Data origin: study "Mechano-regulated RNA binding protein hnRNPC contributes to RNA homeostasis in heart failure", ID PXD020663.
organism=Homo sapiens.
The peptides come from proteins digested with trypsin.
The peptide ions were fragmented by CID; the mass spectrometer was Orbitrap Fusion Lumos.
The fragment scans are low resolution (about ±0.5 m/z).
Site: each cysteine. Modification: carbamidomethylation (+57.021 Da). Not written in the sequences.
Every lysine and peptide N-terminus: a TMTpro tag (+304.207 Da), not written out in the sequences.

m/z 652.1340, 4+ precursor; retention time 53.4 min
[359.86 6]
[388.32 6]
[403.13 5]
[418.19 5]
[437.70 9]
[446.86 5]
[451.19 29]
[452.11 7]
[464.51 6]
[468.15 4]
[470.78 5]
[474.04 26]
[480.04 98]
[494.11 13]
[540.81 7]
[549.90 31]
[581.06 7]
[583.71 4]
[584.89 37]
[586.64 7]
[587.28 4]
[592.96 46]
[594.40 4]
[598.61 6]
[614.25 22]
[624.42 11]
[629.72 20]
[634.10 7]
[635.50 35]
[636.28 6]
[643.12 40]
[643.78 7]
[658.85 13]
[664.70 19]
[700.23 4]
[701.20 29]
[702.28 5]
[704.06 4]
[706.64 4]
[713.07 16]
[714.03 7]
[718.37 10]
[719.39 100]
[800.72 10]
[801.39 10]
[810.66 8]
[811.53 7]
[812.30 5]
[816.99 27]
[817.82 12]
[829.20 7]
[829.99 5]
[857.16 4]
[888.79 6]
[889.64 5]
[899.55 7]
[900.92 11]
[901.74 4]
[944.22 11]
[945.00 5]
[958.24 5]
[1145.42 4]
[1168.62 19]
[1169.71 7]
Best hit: IYHSSIKPLEQSYK
Confidence in the match: 0.99
Elemental formula: C102[13C]21H196N22[15N]6O32
Calculated mass: 2604.5097 Da
Intensity explained: 58%
Bond coverage: 10 of 13
From protein: Sarcalumenin (SRL, Q86TD4)
Location: 63-76
Taxon: Homo sapiens
Precursor neutral mass: 2604.507 Da
Assigned peaks:
719.39,b7 2+
480.04,b7 3+ or y5 2+
592.96,b10 3+
584.89,y7 2+
635.50,b11 3+
549.90,b9 3+
451.19,y1
701.20,y3
614.25,y2
664.70,b12 3+
1168.62,y7
944.22,b11-H2O 2+ or y11 2+
900.92,y10 2+
800.72,y8 2+
718.37,b3
1169.71,y7 isotope
452.11,y1 isotope
418.19,b1
702.28,y3 isotope
700.23,b3-H2O